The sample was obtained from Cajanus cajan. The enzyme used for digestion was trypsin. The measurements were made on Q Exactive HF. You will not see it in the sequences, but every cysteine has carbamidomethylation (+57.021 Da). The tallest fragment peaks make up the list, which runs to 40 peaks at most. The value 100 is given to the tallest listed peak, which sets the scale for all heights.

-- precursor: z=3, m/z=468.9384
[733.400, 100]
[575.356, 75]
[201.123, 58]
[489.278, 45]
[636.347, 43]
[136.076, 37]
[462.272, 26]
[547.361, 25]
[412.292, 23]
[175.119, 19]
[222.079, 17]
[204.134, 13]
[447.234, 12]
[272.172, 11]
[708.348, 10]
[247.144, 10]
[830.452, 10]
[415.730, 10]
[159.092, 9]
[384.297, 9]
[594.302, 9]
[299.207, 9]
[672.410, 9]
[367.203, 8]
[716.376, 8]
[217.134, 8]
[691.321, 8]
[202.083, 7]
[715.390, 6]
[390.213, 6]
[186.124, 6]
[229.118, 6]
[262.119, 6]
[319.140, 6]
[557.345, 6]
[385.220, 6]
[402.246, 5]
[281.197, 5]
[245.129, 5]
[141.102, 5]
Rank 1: KGLIYPPFSNIR
How sure: very high, 99%
Formula: C67H105N17O16
Backbone bonds with an ion: 9 of 11
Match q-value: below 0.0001
Precursor neutral mass: 1403.793 Da
Order not fixed by the main ion series: K1-G2, N10-I11
Assignments:
[733.400, 100] = y6+
[575.356, 75] = b5+
[201.123, 58] = none
[489.278, 45] = y4+
[636.347, 43] = y5+
[136.076, 37] = Y immonium
[462.272, 26] = none
[547.361, 25] = a5+
[412.292, 23] = b4+
[175.119, 19] = y1+
[222.079, 17] = none
[204.134, 13] = none
[447.234, 12] = none
[272.172, 11] = none
[708.348, 10] = none
[247.144, 10] = none
[830.452, 10] = y7+
[415.730, 10] = y7++
[159.092, 9] = none
[384.297, 9] = a4+
[594.302, 9] = none
[299.207, 9] = b3+
[672.410, 9] = b6+
[367.203, 8] = y6++
[716.376, 8] = y6-NH3+
[217.134, 8] = internal PF-CO
[691.321, 8] = none
[202.083, 7] = internal SN
[715.390, 6] = y6-H2O+
[390.213, 6] = none
[186.124, 6] = b2+
[229.118, 6] = none
[262.119, 6] = none
[319.140, 6] = none
[557.345, 6] = b5-H2O+
[385.220, 6] = y3-NH3+
[402.246, 5] = y3+
[281.197, 5] = b3-H2O+
[245.129, 5] = internal PF
[141.102, 5] = b3-H2O++